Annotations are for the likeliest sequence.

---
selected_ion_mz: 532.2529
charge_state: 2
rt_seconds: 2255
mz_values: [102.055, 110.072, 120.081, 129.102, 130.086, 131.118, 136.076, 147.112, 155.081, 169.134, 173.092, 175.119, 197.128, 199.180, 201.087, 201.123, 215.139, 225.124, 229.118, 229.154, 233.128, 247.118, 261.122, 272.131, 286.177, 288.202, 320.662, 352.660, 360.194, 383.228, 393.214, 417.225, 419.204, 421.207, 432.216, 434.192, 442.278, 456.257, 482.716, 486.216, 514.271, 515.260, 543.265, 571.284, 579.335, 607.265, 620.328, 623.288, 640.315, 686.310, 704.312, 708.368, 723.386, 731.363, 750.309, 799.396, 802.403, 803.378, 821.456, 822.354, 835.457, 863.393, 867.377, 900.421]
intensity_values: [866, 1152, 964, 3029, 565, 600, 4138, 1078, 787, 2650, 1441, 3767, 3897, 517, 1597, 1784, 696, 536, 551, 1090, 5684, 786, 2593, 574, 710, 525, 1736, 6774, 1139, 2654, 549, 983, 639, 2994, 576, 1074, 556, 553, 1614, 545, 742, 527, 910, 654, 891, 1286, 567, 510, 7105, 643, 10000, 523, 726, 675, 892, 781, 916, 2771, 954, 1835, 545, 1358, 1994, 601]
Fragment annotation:
* 175.119 = y1
* 607.265 = y5
* 704.312 = y6
* 352.660 = y6++
* 867.377 = y7
* 434.192 = y7++
* 482.716 = y8++
* 197.128 = b2
* 360.194 = b3
* 543.265 = y5-CH4SO
* 640.315 = y6-CH4SO
* 320.662 = y6-CH4SO++
* 803.378 = y7-CH4SO
* 169.134 = a2
* 136.076 = imm. Y
Leading candidate: VPYPGM(ox)NNR (prob. 0.99)
Theoretical neutral mass: 1062.4917 Da
Precursor mass error: -0.4 ppm
Intensity explained: 49%
Cleavages seen: 5 of 8
Measured neutral mass: 1062.491 Da
Order taken from the database: G5-N8

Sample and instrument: Sample species: Mus musculus. The sample: genotype: wild type; material: spleen; extract: integral membrane fraction (carbonate-extracted); time: adult. Proteolytic enzyme: trypsin.